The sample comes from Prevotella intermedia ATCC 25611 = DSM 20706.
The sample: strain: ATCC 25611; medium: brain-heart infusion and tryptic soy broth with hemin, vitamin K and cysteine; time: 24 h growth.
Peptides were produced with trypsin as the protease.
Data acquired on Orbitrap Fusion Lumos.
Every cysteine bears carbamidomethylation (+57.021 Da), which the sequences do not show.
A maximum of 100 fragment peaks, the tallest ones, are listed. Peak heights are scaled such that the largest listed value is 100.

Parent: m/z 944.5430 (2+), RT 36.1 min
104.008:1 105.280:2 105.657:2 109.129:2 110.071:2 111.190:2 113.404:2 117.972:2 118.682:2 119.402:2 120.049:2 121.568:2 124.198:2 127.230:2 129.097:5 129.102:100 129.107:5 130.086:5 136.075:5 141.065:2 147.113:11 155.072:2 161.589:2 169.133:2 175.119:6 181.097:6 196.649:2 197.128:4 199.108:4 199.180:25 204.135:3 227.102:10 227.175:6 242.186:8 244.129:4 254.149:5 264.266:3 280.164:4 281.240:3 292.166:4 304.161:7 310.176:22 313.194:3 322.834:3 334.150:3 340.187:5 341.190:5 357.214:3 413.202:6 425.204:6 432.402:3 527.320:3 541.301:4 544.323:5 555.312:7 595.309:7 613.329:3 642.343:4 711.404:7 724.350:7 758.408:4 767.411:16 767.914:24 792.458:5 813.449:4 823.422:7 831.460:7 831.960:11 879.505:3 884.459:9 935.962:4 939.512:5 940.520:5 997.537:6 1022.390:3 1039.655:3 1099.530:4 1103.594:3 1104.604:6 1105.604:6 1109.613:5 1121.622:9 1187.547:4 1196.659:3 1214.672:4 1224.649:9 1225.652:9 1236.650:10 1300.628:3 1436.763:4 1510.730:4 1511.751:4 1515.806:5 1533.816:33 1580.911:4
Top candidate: IIKPTVDGLKVEGIDYK (99%)
PTMs: none
Chemical formula: C87H146N20O26
Precursor mass error: -0.1 ppm
Intensity explained: 56%
Cleavages seen: 11 of 16
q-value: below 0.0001
Species: Prevotella intermedia
Ion assignments: 129.102 [y1-H2O]; 130.086 [y1-NH3]; 136.075 [immonium Y]; 147.113 [y1]; 199.180 [a2]; 227.175 [b2]; 292.166 [y2-H2O]; 310.176 [y2]; 357.214 [internal KVE]; 413.202 [internal PTVD]; 425.204 [y3]; 595.309 [y5]; 724.350 [y6]; 758.408 [y14-H2O++]; 767.411 [y14++]; 767.914 [y14++ M+1]; 823.422 [y7]; 831.460 [y15++]; 831.960 [y15++ M+1]; 1104.604 [y10-NH3]; 1105.604 [y10-NH3 M+1]; 1121.622 [y10]; 1236.650 [y11]; 1436.763 [y13]; 1515.806 [y14-H2O]; 1533.816 [y14]